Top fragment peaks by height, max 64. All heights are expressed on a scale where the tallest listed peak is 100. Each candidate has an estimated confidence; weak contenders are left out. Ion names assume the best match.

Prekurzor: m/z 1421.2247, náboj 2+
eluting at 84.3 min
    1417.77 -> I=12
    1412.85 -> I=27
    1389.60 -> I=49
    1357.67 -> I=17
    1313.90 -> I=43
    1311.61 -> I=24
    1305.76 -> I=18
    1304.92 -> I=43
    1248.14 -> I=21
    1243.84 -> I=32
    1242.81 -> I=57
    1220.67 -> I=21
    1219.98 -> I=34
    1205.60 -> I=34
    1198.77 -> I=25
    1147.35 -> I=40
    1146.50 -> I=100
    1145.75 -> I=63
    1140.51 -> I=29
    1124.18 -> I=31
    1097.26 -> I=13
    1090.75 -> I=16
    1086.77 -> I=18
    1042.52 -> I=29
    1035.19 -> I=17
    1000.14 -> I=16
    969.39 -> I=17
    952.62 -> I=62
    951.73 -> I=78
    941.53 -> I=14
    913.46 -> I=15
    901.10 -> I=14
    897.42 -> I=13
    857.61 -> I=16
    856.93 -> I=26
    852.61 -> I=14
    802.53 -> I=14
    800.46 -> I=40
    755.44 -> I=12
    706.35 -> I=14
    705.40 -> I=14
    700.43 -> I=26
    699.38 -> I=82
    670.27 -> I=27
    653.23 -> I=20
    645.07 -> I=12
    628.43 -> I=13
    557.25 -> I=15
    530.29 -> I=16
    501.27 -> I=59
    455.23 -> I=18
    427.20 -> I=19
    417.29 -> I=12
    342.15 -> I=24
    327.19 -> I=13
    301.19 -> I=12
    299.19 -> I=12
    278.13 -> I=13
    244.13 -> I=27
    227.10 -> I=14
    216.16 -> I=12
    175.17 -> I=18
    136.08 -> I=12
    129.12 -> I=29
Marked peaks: 129.12 -> y1-H2O+ | 136.08 -> imm. Y | 216.16 -> b2+ | 501.27 -> y4+ | 557.25 -> b5+ | 653.23 -> b6-NH3+ | 670.27 -> b6+ | 699.38 -> y6+ | 700.43 -> y6+ 13C | 800.46 -> y7+ | 913.46 -> y8+ | 941.53 -> a9+ | 969.39 -> b9+ | 1042.52 -> y9+ | 1086.77 -> y19++ | 1205.60 -> y10+ | 1311.61 -> b12+ | 1313.90 -> y23++ | 1417.77 -> y12+
Plausible peptides:
#1 SKPEDLPSDNDILIVYELTPTPEQK, 0.99
Calculated mass: 2840.4331 Da
Precursor error: +0.6 ppm
Explained intensity: 31%
Protein: E3 SUMO-protein ligase RanBP2 (Ranbp2, Q9ERU9)
Location: 2458-2482
Protein's organism: Mus musculus

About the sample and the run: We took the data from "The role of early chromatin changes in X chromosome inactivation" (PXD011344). Source species: Mus musculus. The sample: strain: TX1072 female embryonic stem cell line or derived clone; material: embryonic stem cell nuclear extract; extract: anti-FLAG immunoprecipitation, on-bead digest. The proteins were cleaved with trypsin. The spectra come from Orbitrap Fusion, and fragmentation was by HCD. Fragment masses are of low resolution, good to about 0.5 m/z.